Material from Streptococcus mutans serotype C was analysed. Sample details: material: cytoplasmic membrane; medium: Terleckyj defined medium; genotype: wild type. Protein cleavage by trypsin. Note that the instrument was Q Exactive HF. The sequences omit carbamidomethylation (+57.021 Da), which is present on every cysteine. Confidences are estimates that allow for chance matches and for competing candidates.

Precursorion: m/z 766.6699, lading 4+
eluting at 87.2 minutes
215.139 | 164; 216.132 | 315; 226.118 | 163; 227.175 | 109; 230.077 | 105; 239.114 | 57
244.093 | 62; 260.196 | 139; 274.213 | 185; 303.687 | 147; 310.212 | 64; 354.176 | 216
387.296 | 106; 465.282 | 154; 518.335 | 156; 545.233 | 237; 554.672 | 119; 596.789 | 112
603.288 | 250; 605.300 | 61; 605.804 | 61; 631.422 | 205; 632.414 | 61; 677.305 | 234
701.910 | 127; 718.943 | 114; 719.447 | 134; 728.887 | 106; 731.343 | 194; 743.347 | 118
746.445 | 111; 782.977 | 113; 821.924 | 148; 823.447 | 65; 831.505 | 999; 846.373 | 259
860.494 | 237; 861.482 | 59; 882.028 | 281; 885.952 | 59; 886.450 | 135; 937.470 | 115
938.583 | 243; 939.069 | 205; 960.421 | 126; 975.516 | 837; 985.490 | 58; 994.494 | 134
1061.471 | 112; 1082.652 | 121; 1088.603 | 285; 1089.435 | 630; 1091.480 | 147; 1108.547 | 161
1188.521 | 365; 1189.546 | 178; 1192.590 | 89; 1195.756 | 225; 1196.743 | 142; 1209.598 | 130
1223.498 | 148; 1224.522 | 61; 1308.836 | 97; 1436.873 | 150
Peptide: ERMSVQDNEVLTPQQIINIRPVTAAIK (prob. 99%)
Precursor mass error: -1.4 ppm
Share of listed intensity explained: 38%
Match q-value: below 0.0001
Organism: Streptococcus mutans
Neutral mass: 3062.650 Da
Stretches of unproven order: E1-V5, N18-A25, I26-K27
Marked peaks: 260.196 [y2] | 1082.652 [y10] | 1195.756 [y11] | 1308.836 [y12] | 1436.873 [y13] | 718.943 [y13++] | 782.977 [y14++] | 831.505 [y15++] | 554.672 [y15+++] | 882.028 [y16++] | 938.583 [y17++] | 603.288 [b5] | 731.343 [b6] | 846.373 [b7] | 960.421 [b8] | 545.233 [b9++] | 1188.521 [b10] | 354.176 [int(PQQ)] | 719.447 [y13++ isotope]